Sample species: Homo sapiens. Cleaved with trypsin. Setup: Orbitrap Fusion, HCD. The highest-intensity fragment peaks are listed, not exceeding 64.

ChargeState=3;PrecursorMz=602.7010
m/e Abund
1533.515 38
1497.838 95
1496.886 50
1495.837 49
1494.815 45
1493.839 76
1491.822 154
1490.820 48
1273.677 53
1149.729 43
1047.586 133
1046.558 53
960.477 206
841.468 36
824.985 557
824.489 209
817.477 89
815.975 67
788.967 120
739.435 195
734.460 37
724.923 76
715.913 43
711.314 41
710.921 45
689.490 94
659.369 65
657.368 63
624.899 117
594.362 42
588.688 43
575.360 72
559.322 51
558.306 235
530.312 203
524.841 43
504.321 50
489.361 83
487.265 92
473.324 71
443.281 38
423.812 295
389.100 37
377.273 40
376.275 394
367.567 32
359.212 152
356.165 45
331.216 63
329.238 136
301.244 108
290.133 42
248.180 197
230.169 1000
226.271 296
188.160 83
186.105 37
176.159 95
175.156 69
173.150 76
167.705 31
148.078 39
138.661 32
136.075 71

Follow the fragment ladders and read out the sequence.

Neutral mass 1805.081 Da (precursor m/z 602.7010, 3+).

With water plus a proton (19.018) as the starting point, the y ladder from the C-terminus reads:
y1 376.275: +357.257 = K(+229.16)
y2 489.361: +113.086 = L/I
y 1149.729: +660.368 = a gap (residues unknown)
Beyond the last y ion, up to the whole peptide (MH+): 656.36 = a gap (residues unknown)

The b ladder begins at 1.007 (a proton) and is read from the N-terminus:
b1 329.238: +328.231 = V with the terminal +229.16
b 443.281: +114.043 = possibly N, or G + G
b 558.306: +115.025 = D
b 657.368: +99.062 = V
b 960.477: +303.109 = a gap (residues unknown)
Mass difference, last b ion to MH+ minus H2O: 827.60 = a gap (residues unknown)

The complement of y 489.361 lies 357.26 from b 960.477: K(+229.16)

These singly charged ions give only part of the sequence: (tmt)-V[gap 114.043]DV[gap 303.109]K(tmt)LK(tmt). I and L are not distinguished.

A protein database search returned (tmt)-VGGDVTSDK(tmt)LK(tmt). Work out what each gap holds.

GG accounts for the 114.043 gap (calc. 114.043).
TSD accounts for the 303.109 gap (calc. 303.107).
Whole peptide: calculated 1805.087 Da, measured 1805.081.

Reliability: 0.99
Marked peaks:
230.169: cleaved tag
301.244: a1
329.238: b1
376.275: y1
423.812: y3^2+
443.281: b3
489.361: y2
524.841: y5^2+
530.312: a4
558.306: b4
575.360: y6^2+
624.899: y7^2+
657.368: b5
659.369: b9^2+
710.921: y9^2+
715.913: b10^2+
739.435: y10^2+
960.477: b8
1149.729: y6